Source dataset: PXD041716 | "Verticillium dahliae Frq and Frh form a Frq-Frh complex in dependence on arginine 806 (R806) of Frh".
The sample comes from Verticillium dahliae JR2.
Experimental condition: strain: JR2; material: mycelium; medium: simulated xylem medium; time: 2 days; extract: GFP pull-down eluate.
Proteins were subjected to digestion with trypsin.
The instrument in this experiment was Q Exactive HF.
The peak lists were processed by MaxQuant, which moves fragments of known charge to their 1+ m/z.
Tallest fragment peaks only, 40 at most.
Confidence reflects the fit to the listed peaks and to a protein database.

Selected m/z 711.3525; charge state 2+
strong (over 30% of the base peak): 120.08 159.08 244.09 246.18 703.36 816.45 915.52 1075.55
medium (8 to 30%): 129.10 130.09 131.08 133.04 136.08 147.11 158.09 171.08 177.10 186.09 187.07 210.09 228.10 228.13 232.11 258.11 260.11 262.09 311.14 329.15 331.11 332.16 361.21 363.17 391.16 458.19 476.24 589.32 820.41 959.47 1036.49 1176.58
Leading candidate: ASSTC(+57.02)VINLDDVK
Assignment confidence: almost certain
Next best: none found
Molecular formula: C58H100N16O23S; Monoisotopic mass: 1420.6868 Da; Precursor error: +2.6 ppm; Explained intensity: 67%; Order not shown by the fragments: A1-S2
Ion assignments: 147.11 -> y1, 246.18 -> y2, 361.21 -> y3, 476.24 -> y4, 589.32 -> y5, 703.36 -> y6, 816.45 -> y7, 915.52 -> y8, 1075.55 -> y9, 1176.58 -> y10, 159.08 -> b2, 129.10 -> y1-H2O, 130.09 -> y1-NH3, 228.10 -> b3-H2O, 329.15 -> b4-H2O, 131.08 -> a2, 228.13 -> IN internal, 232.11 -> C(+57.02)V-CO internal, 260.11 -> C(+57.02)V internal, 262.09 -> TC(+57.02) internal, 133.04 -> C(cam) immonium